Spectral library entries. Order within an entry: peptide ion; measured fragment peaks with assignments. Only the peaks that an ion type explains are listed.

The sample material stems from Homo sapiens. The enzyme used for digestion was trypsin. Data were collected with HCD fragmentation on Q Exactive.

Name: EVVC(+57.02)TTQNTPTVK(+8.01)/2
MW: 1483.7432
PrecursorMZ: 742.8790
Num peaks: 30
101.071 8 imm. Q
102.055 15 a1+
133.043 31 imm. C(cam)
137.116 21 y1-H2O+
155.127 22 y1+
171.112 7 TP-CO internal
199.108 6 TP internal
201.123 100 a2+
211.108 17 b2-H2O+
229.118 90 b2+
232.111 8 VC(+57.02)-CO internal
234.090 8 C(+57.02)T-CO internal
243.108 4 QN internal
254.195 9 y2+
260.105 20 VC(+57.02) internal
262.084 8 C(+57.02)T internal
310.175 18 b3-H2O+
328.184 12 b3+
344.155 4 TQN internal
355.241 3 y3+
434.284 9 y4-H2O+
452.294 71 y4+
553.343 19 y5+
579.282 4 y10++
667.385 17 y6+
778.414 9 y7-NH3+
795.444 16 y7+
896.490 33 y8+
997.538 34 y9+
1157.568 44 y10+
Certainty: 0.99

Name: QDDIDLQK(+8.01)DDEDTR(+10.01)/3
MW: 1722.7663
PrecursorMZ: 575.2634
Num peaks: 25
101.071 31 a1+
102.055 15 imm. E
185.127 19 y1+
201.123 30 DI-CO internal
227.065 11 b2-NH3+
229.117 12 DI internal
242.148 3 LQ internal
244.092 4 b2+
286.174 100 y2+
341.108 10 b3-H2O+
342.090 7 b3-NH3+
344.143 4 DDI internal
357.176 4 DLQ internal
401.199 3 y3+
448.709 3 y7++
454.194 3 b4-H2O+
503.726 8 y8-H2O++
504.222 12 y8-NH3++
530.245 12 y4+
626.788 12 y10++
645.268 11 y5+
682.297 4 b6-H2O+
760.292 21 y6+
896.401 24 y7+
1024.455 7 y8+
Certainty: 0.99